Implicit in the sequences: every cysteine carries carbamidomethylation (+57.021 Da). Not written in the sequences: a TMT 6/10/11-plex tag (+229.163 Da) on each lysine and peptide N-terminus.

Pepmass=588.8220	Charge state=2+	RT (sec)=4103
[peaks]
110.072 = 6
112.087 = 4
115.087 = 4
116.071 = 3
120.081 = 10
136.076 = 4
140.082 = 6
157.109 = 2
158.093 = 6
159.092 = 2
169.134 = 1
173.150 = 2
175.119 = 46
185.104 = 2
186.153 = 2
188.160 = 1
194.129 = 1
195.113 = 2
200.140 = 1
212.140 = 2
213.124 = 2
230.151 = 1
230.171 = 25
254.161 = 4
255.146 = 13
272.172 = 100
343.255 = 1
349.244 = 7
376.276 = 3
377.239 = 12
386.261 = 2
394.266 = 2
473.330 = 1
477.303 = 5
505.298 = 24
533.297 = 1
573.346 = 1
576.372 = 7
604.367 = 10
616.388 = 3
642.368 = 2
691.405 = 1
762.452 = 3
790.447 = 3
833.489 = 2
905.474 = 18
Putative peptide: FQVWDPR
Est. probability: 98%
PTMs: only the fixed ones; Formula: C53[13C]4H82N13[15N]O13; Theoretical neutral mass: 1175.6290 Da; Precursor error: +0.4 ppm; Matched intensity: 84%; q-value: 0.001; From protein: polynucleotide adenylyltransferase (hrg, A0A0B4KG96); Order not fixed by the main ion series: none
Annotated peaks: 272.172 [y2] | 175.119 [y1] | 230.171 [tag ion] | 505.298 [b2] | 905.474 [b5] | 255.146 [y2-NH3] | 377.239 [b1] | 604.367 [b3] | 120.081 [Imm-F] | 349.244 [a1] | 576.372 [a3] | 158.093 [y1-NH3] | 477.303 [a2] | 254.161 [y2-H2O] | 112.087 [Imm-R-NH3] | 790.447 [b4] | 762.452 [a4] | 159.092 [Imm-W] | 157.109 [y1-H2O]

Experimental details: The sample was sourced from Drosophila melanogaster. The sample: extract: iPOND streptavidin pull-down of EdU-labelled nascent chromatin; multiplexed conditions: EdU pulse and thymidine chase replicates. Protein cleavage by trypsin. How were the ions fragmented? By HCD.